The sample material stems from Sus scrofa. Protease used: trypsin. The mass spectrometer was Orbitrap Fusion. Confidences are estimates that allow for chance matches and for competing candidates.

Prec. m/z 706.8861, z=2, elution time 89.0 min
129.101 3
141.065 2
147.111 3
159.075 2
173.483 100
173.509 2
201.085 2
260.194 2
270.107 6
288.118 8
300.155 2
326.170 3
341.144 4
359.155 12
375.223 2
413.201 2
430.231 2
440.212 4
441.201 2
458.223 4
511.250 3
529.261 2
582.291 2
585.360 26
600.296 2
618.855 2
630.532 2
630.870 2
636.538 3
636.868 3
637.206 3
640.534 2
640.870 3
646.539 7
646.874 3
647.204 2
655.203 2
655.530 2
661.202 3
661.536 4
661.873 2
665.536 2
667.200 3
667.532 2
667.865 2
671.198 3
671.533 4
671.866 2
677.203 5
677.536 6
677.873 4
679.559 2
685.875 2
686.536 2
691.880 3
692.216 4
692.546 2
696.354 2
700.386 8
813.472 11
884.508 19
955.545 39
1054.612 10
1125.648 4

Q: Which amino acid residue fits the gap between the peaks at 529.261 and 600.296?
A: Measured gap 71.035 versus residue mass 71.037: a match to alanine (A).

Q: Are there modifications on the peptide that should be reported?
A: No, none.

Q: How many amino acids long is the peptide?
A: A total of 14 residues.

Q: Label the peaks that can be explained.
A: 147.111 y1+ +K; 260.194 y2+ +L; 375.223 y3+ +D; 585.360 y5+ +PL; 700.386 y6+ +D; 813.472 y7+ +L; 884.508 y8+ +A; 955.545 y9+ +A; 1054.612 y10+ +V; 1125.648 y11+ +A; 159.075 b2+ +AS; 288.118 b3+ +E; 359.155 b4+ +A; 458.223 b5+ +V; 529.261 b6+ +A; 600.296 b7+ +A; 129.101 y1-H2O+; 141.065 b2-H2O+; 270.107 b3-H2O+; 341.144 b4-H2O+; 440.212 b5-H2O+; 511.250 b6-H2O+; 582.291 b7-H2O+; 430.231 a5+; 201.085 internal-EA; 300.155 internal-EAV; 326.170 internal-LDP

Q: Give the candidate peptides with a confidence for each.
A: ASEAVAALDPLDLK
Posterior probability: 0.99

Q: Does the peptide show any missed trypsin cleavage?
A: None were missed.

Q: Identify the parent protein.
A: Myomesin 2 (MYOM2, A0A8D1E6J6), residues 493 to 506 (not unique: other genes encoding it, 1).

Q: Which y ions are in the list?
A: y1, y2, y3, y5, y6, y7, y8, y9, y10 and y11.

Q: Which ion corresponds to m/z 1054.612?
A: You are looking at y10+ at m/z 1054.612, which corresponds to the last 10 residues (VAALDPLDLK), charge 1+.